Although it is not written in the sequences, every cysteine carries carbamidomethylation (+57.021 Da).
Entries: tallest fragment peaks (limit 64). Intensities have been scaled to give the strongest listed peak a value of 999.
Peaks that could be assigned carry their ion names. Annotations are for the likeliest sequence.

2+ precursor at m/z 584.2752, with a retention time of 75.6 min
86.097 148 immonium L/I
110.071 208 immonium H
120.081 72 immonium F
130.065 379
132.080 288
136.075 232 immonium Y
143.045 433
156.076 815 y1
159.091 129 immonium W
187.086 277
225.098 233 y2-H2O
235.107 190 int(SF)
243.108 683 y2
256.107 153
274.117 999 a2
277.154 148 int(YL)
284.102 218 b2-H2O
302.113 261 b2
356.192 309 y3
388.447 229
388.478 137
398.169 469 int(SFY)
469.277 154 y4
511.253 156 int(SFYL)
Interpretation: DWSFYLLSH
Match probability: 0.99
Modified residues: none | Matched intensity: 74% | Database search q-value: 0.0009 | Cleavage: one end was not made by the enzyme

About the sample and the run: The sample under study is from Bos taurus. Sample details: strain: TBL20 (BL20 infected with Theileria annulata Hissar); material: extracellular vesicles from culture supernatant; treatment: Theileria annulata infection; time: 12 hours conditioning; medium: RPMI with 20% EV-depleted fetal calf serum; extract: ultracentrifugation EV pellet, tryptic digest. Digest: trypsin. Spectra from Q Exactive.